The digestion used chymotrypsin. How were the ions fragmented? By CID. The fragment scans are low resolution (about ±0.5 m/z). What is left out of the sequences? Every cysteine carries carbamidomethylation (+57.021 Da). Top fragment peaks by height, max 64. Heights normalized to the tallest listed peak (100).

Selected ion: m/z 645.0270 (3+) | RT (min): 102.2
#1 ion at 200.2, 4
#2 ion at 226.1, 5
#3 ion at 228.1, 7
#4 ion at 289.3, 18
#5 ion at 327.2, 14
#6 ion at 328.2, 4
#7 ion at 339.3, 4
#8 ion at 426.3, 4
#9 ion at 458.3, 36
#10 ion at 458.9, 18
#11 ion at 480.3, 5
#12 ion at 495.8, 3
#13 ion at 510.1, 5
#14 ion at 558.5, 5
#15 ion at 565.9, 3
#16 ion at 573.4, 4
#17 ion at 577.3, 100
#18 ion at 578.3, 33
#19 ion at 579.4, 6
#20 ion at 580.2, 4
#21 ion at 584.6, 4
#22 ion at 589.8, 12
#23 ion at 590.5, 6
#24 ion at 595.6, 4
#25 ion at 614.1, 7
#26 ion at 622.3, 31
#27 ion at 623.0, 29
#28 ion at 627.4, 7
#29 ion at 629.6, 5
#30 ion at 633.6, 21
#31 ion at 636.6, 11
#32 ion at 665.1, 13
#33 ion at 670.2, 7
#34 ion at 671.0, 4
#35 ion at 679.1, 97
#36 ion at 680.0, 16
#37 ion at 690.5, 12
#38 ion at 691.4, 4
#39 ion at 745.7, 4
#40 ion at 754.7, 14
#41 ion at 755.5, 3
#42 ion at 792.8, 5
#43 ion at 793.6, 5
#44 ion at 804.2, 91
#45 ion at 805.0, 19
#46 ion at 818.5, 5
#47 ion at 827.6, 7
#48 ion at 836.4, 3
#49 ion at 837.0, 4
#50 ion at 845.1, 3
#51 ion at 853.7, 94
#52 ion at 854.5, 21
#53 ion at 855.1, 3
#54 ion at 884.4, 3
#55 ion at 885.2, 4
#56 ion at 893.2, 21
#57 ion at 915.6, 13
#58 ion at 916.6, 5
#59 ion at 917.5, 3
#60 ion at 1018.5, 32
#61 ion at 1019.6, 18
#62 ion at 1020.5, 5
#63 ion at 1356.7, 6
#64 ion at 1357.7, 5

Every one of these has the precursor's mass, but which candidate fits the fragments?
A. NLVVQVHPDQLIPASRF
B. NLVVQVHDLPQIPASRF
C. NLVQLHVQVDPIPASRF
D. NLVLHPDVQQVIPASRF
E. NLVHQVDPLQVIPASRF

NLVVQVHDLPQIPASRF, candidate B. Matched b and y ions stand at 15 for A, 20 for B, 13 for C, 14 for D and 16 for E.

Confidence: confident, 99%
Matched peaks: a2 200.2 | b2 228.1 | y5++ 289.3 | b3 327.2 | b4 426.3 | y8++ 458.3 | y4 480.3 | b10++ 558.5 | y5 577.3 | y5 isotope 578.3 | b11++ 622.3 | b12++ 679.1 | y6 690.5 | y6 isotope 691.4 | y13++ 754.7 | y14++ 804.2 | y7 818.5 | y15++ 853.7 | y8 915.6 | y8 isotope 916.6 | b9 1018.5 | b9 isotope 1019.6 | b12 1356.7 | b12 isotope 1357.7